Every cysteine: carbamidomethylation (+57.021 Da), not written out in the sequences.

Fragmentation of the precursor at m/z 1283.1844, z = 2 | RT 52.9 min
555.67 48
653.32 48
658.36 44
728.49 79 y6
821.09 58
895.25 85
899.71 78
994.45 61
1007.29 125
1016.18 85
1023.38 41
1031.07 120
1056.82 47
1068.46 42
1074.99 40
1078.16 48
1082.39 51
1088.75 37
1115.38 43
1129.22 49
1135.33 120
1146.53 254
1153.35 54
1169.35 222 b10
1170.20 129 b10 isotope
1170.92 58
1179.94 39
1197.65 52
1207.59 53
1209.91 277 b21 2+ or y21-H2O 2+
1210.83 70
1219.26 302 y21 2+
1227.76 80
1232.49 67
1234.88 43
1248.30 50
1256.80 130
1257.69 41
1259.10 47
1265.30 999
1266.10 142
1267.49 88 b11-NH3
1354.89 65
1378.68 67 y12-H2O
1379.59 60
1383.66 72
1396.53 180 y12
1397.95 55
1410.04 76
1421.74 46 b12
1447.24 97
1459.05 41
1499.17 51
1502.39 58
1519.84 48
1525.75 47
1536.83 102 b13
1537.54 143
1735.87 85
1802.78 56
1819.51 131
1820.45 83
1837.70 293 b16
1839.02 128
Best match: KRGFAFVTFDDHDSVDKIVIQK, 90%
Monoisotopic mass: 2564.3387 Da | Precursor error: +6.0 ppm | Explained intensity: 27% | Measured neutral mass: 2564.354 Da | Stretches of unproven order: R2-D10, D11-H12, S14-D16, K17-K22

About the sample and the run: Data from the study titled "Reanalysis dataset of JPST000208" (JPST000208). Organism(s): Homo sapiens. Conditions of this sample: material: cultured cells; health: colorectal cancer; mixed cell lines: SW480 (non-metastatic) and SW620 (metastatic). The protease here was trypsin. The measurements were made on LTQ Orbitrap Velos. Low-resolution MS/MS; allow 0.5 m/z on fragment masses.